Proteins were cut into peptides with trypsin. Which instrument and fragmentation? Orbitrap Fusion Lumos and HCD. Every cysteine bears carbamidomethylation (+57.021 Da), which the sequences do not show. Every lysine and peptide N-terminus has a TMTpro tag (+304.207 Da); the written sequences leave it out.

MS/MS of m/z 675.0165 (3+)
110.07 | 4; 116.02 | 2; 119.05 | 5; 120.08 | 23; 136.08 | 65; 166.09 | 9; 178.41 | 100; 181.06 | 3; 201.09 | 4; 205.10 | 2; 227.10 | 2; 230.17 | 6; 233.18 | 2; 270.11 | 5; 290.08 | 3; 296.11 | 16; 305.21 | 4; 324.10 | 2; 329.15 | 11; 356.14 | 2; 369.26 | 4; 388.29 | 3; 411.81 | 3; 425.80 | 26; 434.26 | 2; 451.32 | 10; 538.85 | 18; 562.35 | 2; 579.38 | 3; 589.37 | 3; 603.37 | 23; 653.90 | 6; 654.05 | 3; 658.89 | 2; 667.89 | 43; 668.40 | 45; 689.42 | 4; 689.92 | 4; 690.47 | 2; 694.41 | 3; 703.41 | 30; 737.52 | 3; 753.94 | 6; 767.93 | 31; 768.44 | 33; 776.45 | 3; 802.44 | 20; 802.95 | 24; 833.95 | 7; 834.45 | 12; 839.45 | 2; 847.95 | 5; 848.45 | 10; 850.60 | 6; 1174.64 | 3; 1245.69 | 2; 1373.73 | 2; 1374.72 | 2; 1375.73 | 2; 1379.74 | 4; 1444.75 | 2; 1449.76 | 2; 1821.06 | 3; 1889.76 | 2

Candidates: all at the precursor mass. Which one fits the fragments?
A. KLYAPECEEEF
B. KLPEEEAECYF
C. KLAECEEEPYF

KLPEEEAECYF, candidate B.

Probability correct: 0.99
What each peak is: 136.08 -> imm(Y), 668.40 -> b6²⁺ isotope, 667.89 -> b6²⁺, 768.44 -> b8²⁺ isotope, 767.93 -> b8²⁺, 703.41 -> b7²⁺, 425.80 -> b2²⁺, 120.08 -> imm(F), 603.37 -> b5²⁺, 538.85 -> b4²⁺, 296.11 -> internal CY-CO, 329.15 -> y2, 166.09 -> y1, 850.60 -> b2, 847.95 -> b9²⁺, 305.21 -> tag ion, 369.26 -> b1²⁺, 201.09 -> internal EA, 737.52 -> b1, 290.08 -> internal EC, 694.41 -> b7-H2O²⁺, 356.14 -> internal PEE, 227.10 -> internal PE, 658.89 -> b6-H2O²⁺, 324.10 -> internal CY